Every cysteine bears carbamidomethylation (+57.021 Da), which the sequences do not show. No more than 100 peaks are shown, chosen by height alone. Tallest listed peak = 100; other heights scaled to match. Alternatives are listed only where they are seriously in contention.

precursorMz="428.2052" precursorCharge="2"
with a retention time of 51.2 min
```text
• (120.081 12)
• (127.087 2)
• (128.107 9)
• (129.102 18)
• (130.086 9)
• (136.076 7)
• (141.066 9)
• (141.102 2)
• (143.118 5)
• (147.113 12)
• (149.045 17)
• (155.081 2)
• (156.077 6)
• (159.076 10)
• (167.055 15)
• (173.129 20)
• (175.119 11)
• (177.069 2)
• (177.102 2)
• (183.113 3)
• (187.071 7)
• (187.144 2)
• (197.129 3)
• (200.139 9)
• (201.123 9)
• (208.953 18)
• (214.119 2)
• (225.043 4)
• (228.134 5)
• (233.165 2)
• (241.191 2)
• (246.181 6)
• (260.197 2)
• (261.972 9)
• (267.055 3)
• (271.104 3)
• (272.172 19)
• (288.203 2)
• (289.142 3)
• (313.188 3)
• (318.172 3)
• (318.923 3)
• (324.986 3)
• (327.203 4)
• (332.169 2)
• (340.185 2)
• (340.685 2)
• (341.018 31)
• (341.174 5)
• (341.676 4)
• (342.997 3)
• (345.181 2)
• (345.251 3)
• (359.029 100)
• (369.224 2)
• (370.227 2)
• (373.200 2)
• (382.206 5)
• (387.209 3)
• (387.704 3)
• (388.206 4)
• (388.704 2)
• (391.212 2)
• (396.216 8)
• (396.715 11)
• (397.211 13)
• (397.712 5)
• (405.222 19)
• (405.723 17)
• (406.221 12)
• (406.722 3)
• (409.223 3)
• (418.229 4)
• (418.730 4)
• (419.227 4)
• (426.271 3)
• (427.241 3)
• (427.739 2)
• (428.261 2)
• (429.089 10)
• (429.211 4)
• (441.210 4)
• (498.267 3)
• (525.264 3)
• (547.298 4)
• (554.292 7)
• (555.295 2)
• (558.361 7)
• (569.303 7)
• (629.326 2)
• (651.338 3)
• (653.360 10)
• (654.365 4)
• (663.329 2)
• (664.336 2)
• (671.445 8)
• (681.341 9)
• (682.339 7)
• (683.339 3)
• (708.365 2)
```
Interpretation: M[+15.9949]GPLGLDH 85%
Modified residues: oxidation on M1
Molecular formula: C36H58N10O12S
Precursor mass error: +0.2 ppm
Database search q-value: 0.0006
Measured neutral mass: 854.396 Da
Specificity: one end was not made by the enzyme
Stretches of unproven order: G5-L6
Identified fragments:
b(2)-CH4SO: 141.066
y(1): 156.077
a(2): 177.069
y(2): 271.104
y(4): 441.210
y(5): 554.292
y(5) iso1: 555.295
y(6): 651.338
y(7): 708.365

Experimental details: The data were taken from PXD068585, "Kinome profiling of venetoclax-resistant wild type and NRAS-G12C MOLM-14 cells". Organism: Homo sapiens. Conditions of this sample: strain: MOLM-14; material: cells; genotype: NRAS G12C; extract: multiplexed kinase inhibitor bead enrichment. Peptides were produced with trypsin as the protease. Instrument: Q Exactive HF; fragmentation: HCD.